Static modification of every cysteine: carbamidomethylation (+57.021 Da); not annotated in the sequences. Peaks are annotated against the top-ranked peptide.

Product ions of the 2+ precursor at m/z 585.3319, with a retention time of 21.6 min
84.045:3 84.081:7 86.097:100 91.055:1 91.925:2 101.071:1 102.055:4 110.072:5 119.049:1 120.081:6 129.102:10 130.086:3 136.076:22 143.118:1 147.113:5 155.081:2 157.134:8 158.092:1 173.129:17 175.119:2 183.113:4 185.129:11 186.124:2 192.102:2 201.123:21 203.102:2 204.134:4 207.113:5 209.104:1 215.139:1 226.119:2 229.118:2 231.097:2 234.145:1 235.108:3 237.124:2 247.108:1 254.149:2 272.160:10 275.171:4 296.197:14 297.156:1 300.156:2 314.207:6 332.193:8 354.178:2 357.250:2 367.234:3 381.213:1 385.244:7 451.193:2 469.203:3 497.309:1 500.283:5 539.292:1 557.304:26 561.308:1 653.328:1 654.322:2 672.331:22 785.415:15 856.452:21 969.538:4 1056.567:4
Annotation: y1 (147.11) | y2 (204.13) | y3 (275.17) | y4 (332.19) | y6 (500.28) | y7 (557.30) | y8 (672.33) | y9 (785.42) | y10 (856.45) | y11 (969.54) | y12 (1056.57) | b2 (201.12) | b3 (314.21) | b4 (385.24) | y1-H2O (129.10) | y1-NH3 (130.09) | y2-H2O (186.12) | y8-H2O (654.32) | b2-H2O (183.11) | b3-H2O (296.20) | b4-H2O (367.23) | a2 (173.13) | a4 (357.25) | internal-GP (155.08) | internal-IA-CO (157.13) | internal-IA (185.13) | internal-GPA (226.12) | internal-ID (229.12) | internal-SIA-H2O (254.15) | internal-SIA (272.16) | internal-PAGA (297.16) | internal-AID (300.16) | internal-PAGAG (354.18) | Imm-K-NH3 (84.08) | Imm-L/I (86.10)
Potential peptides: {"ISIAIDGPAGAGK": "near certain"}
Modified residues: none; Molecular formula: C51H88N14O17; Theoretical neutral mass: 1168.6452 Da; Precursor mass error: +3.5 ppm; Backbone bonds with an ion: 11 of 12; From protein: Cytidylate kinase (cmk, A3DDB8); Precursor neutral mass: 1168.649 Da; Stretches of unproven order: P8-A9

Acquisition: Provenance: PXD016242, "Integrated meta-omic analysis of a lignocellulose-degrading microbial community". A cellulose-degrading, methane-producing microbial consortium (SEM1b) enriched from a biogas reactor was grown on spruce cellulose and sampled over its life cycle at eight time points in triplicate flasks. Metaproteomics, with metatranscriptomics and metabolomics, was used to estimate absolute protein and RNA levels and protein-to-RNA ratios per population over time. Sample details: organism: SEM1b microbial consortium (Ruminiclostridium thermocellum, Coprothermobacter proteolyticus, Methanothermobacter thermautotrophicus and others); material: cells from culture; medium: spruce cellulose medium; time: 13 h. Protease used: trypsin. Spectra were recorded on Q Exactive using HCD fragmentation.